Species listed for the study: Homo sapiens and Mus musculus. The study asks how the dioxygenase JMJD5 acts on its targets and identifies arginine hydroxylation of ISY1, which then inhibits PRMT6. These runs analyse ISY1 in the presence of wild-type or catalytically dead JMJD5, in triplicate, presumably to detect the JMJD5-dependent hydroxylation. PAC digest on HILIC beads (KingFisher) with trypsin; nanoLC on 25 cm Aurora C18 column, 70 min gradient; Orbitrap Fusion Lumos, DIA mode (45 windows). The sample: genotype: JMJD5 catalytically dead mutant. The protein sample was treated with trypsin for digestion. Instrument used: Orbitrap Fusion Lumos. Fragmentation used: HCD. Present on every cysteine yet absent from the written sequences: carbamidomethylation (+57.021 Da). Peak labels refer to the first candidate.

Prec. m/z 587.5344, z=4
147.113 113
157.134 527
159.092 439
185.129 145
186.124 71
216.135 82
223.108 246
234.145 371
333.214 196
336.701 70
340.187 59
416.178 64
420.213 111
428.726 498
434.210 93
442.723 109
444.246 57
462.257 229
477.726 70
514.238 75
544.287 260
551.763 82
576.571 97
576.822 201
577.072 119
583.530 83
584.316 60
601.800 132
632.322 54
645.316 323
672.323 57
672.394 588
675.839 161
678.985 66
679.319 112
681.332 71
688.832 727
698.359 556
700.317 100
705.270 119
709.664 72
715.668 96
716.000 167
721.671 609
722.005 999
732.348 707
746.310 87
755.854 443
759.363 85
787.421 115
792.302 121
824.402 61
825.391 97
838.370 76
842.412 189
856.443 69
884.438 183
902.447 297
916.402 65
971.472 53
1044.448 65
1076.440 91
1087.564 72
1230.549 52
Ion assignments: y1 at 147.113; a2 at 157.134; Imm-W at 159.092; b2 at 185.129; int GK at 186.124; y2-18 at 216.135; y2 at 234.145; y3 at 333.214; y6^2+ at 336.701; int PIE at 340.187; int DGKD at 416.178; b7-17^2+ at 434.210; b7^2+ at 442.723; y4-18 at 444.246; y4 at 462.257; b8-17^2+ at 477.726; int QRDN at 514.238; y10^2+ at 544.287; b5 at 584.316; y11^2+ at 601.800; y12^2+ at 645.316; y6 at 672.394; y18^3+ at 678.985; y18^3+ isotope at 679.319; b6-17 at 681.332; y13^2+ at 688.832; b6 at 698.359; y19^3+ at 721.671; y19^3+ isotope at 722.005; y14^2+ at 732.348; y20^3+ at 759.363; y7 at 787.421; y15^2+ at 825.391; b15^2+ at 838.370; a7 at 856.443; b7 at 884.438; y8 at 902.447; b8 at 971.472; y10 at 1087.564
Best candidate: ALQRDNWSSSDGKDDPIEVSK (99%)
Modifications: none
Chemical formula: C98H155N29O38
Monoisotopic mass: 2346.1088 Da
Precursor error: -0.1 ppm
Matched intensity: 72%
Cleavages seen: 17 of 20
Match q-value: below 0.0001
Precursor neutral mass: 2346.108 Da
Order taken from the database: R4-D5, G12-K13, P16-I17